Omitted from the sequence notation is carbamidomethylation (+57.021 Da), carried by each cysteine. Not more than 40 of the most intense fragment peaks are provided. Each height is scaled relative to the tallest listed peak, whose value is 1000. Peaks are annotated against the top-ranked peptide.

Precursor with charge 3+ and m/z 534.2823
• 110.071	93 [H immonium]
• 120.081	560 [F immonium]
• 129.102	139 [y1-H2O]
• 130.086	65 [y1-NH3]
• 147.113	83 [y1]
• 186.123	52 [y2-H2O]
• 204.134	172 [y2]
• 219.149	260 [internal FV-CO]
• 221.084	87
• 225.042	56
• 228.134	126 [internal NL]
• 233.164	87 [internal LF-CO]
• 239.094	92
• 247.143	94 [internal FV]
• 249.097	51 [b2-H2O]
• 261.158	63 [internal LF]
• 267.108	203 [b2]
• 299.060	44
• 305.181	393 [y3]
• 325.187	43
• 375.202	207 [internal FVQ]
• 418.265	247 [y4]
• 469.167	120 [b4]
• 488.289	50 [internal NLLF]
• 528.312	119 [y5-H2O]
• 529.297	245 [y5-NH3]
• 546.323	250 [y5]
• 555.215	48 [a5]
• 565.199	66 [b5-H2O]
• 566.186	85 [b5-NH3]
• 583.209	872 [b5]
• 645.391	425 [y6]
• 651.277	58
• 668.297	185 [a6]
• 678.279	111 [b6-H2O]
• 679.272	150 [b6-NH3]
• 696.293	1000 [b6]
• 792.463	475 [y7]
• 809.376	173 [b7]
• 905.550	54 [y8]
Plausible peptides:
1. HESDNLLFVQITGK, very high, 99%
Calculated mass: 1599.8257 Da; Mass error: -0.4 ppm; Cleavages seen: 11 of 13; From protein: Anamorsin (CIAPIN1, Q6FI81); Protein positions: 149-162; Taxon: Homo sapiens; Measured neutral mass: 1599.825 Da

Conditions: Sample origin: Homo sapiens. Which fragmentation method? HCD.